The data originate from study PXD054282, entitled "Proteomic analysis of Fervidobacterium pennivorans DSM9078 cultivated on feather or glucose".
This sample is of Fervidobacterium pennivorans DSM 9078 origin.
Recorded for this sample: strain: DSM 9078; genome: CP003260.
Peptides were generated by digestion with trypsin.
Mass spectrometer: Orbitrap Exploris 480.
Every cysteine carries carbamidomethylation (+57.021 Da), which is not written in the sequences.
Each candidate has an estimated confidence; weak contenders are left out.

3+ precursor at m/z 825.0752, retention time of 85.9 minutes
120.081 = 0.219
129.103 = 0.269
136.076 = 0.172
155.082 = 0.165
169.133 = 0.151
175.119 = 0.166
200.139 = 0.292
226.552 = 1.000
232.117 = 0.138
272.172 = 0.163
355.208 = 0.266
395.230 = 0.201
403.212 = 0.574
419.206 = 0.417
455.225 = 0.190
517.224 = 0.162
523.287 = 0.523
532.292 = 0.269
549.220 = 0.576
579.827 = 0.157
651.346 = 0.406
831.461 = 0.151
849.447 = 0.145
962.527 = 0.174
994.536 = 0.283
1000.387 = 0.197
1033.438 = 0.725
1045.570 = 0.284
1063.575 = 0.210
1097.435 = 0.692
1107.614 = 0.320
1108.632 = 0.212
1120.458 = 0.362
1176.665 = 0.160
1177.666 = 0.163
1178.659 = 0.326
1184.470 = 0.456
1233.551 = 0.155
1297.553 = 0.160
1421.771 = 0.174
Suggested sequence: GPDGKPVPTLTLLSPGM(ox)DYDPMR [0.65]; else GPDGKPVPTLTLLSPGMDYDPM(ox)R [0.35]
The site of the modification is ambiguous.
Organism: Fervidobacterium pennivorans | Measured neutral mass: 2472.204 Da
Peak assignments (first sequence):
136.08 imm Y
155.08 b2
175.12 y1
395.23 int(PVPT)
403.21 y3
455.23 b5
517.22 y9-CH4SO++
523.29 b11-H2O++
532.29 b11++
549.22 y9++
579.83 b12-H2O++
651.35 b7
849.45 b9
962.53 b10
1000.39 y8
1033.44 y9-CH4SO
1045.57 b11-H2O
1063.58 b11
1097.44 y9
1176.67 b12
1177.67 b12 M+1
1184.47 y10
1233.55 y11-CH4SO
1297.55 y11